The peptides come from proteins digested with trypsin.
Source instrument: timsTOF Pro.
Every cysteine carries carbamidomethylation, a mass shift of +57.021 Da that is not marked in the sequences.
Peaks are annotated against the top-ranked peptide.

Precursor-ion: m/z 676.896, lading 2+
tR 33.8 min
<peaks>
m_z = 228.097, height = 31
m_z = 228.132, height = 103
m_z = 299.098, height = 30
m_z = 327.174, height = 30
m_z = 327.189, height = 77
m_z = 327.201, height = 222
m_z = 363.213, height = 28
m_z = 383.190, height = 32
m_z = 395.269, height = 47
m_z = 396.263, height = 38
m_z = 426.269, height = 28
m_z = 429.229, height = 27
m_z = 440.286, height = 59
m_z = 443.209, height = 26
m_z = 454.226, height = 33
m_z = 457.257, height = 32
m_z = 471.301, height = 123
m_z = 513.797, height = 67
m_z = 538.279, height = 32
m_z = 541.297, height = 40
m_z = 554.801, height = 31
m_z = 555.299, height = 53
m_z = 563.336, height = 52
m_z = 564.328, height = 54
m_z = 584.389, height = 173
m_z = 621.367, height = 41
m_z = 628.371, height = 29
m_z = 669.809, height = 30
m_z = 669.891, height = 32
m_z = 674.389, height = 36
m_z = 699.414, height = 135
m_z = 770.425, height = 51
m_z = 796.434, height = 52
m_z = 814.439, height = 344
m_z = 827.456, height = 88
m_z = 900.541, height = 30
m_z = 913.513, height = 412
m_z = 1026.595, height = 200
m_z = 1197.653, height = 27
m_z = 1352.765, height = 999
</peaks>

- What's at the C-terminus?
  That is arginine (R).

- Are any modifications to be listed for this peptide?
  None.

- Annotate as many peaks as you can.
  471.301 [y4], 584.389 [y5], 699.414 [y6], 814.439 [y7], 913.513 [y8], 457.257 [y8++], 1026.595 [y9], 513.797 [y9++], 563.336 [y10++], 228.132 [b2], 327.201 [b3], 440.286 [b4], 796.434 [y7-H2O], 426.269 [internal-NVLV]

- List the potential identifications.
  LNVLVDDLPAKR
How sure: almost certain